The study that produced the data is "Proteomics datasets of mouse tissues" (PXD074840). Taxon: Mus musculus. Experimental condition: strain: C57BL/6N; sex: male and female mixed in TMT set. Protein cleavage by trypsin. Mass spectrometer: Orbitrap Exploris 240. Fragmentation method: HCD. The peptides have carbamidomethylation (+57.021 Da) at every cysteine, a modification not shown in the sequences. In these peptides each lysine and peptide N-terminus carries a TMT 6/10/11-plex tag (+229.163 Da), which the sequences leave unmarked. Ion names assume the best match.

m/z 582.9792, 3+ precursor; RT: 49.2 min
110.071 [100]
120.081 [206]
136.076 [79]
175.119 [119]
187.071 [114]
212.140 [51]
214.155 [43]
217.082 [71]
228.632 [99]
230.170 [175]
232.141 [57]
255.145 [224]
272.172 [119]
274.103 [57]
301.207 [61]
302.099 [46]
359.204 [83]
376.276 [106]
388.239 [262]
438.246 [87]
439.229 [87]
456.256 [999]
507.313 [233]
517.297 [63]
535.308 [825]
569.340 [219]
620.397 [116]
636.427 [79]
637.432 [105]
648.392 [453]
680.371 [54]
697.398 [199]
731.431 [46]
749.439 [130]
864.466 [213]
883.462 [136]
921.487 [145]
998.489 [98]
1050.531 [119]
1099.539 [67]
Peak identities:
175.12 → y1
272.17 → y2
359.20 → y3
456.26 → y4
228.63 → y4 2+
569.34 → y5
697.40 → y6
883.46 → y8
998.49 → y9
1099.54 → y10
301.21 → b1
388.24 → b2
535.31 → b3
648.39 → b4
749.44 → b5
864.47 → b6
921.49 → b7
1050.53 → b8
255.15 → y2-NH3
438.25 → y4-H2O
439.23 → y4-NH3
680.37 → y6-NH3
517.30 → b3-H2O
731.43 → b5-H2O
507.31 → a3
620.40 → a4
187.07 → internal-GE
217.08 → internal-TD
274.10 → internal-TDG
302.10 → internal-DGE
120.08 → F immonium
230.17 → cleaved tag
Candidate sequences:
#1 ASFITDGEQLPSPR, probability 0.99
Mods: only the fixed ones
Elemental formula: C74[13C]4H124N19[15N]O25
Share of listed intensity explained: 91%
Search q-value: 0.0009
Source protein: Alpha-methylacyl-CoA racemase (Amacr, O09174)
Species: Mus musculus